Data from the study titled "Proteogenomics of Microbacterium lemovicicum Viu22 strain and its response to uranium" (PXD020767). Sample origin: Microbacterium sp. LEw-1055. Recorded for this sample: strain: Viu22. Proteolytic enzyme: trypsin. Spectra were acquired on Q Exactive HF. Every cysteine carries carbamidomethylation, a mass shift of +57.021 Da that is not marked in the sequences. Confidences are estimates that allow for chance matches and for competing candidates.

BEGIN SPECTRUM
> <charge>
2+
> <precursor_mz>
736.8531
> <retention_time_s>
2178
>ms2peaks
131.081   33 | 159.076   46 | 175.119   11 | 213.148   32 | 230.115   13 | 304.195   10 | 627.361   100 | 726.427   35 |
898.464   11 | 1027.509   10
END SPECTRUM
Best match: SAATDEGDVPGQVAR, probability 99%
Molecular formula: C59H97N19O25 | Mass error: +0.9 ppm | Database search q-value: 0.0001 | Order taken from the database: S1-A2, T4-D5, G7-D8, P10-A14
Interpreted peaks:
  131.081 a2
  159.076 b2
  175.119 y1
  230.115 b3
  627.361 y6
  726.427 y7
  898.464 y9
  1027.509 y10